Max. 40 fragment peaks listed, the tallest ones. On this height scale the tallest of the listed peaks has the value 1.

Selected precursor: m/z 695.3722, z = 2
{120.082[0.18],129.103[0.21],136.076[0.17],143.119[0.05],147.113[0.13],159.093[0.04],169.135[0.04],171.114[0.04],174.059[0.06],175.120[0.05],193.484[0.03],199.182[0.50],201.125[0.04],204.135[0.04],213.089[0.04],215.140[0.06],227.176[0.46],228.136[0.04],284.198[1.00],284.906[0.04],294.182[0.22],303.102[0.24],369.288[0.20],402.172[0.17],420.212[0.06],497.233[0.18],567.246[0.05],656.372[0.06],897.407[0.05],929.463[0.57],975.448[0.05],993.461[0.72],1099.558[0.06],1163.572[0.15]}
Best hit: LLGLPSELM[Oxidation]SEGK (secure)
Molecular formula: C60H104N14O21S
Theoretical neutral mass: 1388.7221 Da
Matched intensity: 70%
Bonds covered: 7 of 12
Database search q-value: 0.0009
Order taken from the database: P5-L8, S10-E11
Peak identities:
y1-18	129.103
int. LG-28	143.119
y1	147.113
int. LG	171.114
a2	199.182
y2	204.135
b2	227.176
b3	284.198
y4	420.212
y9(2+)	497.233
y5	567.246
y9-64	929.463
y9-18	975.448
y9	993.461
y11	1163.572

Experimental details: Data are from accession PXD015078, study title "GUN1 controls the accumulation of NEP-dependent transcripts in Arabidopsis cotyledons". Material from Arabidopsis thaliana was analysed. Recorded for this sample: strain: Col-0; genotype: wild type; material: seedlings (cotyledons); treatment: lincomycin; time: 6 days after sowing; extract: soluble protein fraction. The protease used was trypsin. Measured on Q Exactive.